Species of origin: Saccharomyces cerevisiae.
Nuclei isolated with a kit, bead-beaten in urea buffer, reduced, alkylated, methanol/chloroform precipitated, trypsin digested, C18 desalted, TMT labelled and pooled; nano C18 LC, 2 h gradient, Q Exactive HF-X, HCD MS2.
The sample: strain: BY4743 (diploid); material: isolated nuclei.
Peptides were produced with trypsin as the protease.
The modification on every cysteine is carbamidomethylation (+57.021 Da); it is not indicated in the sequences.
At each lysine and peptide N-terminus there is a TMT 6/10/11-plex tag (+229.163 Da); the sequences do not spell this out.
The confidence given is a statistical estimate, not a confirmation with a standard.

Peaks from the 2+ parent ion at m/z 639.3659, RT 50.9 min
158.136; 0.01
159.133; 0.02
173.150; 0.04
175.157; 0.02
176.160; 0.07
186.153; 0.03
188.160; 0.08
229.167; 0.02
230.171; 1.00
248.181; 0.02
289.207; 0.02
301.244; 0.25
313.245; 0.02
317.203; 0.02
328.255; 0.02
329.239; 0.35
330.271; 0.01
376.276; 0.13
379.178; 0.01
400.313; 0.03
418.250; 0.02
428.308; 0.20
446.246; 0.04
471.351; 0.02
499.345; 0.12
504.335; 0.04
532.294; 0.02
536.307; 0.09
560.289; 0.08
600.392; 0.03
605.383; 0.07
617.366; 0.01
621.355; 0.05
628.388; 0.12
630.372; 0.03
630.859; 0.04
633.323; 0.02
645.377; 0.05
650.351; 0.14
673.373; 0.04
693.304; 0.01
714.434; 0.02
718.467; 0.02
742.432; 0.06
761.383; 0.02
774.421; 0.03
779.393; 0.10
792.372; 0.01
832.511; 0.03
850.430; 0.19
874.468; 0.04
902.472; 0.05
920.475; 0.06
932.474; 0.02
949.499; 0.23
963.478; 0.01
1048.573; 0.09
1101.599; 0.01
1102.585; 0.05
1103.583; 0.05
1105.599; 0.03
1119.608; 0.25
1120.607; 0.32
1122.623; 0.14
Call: VVAENCK
Assignment confidence: confident
Alternative assignments: nothing close
Chemical formula: C49[13C]8H98N12[15N]2O16S
Error: -3.3 ppm
Intensity explained: 61%
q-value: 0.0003
Measured neutral mass: 1276.717 Da
Fragment annotation: 230.171: tag ion, 301.244: a1, 329.239: b1, 376.276: y1, 400.313: a2, 428.308: b2, 471.351: a3, 499.345: b3, 536.307: y2, 600.392: a4, 628.388: b4, 630.859: precursor-NH3^2, 633.323: y3-NH3, 650.351: y3, 714.434: a5, 742.432: b5, 761.383: y4-H2O, 779.393: y4, 850.430: y5, 932.474: y6-NH3, 949.499: y6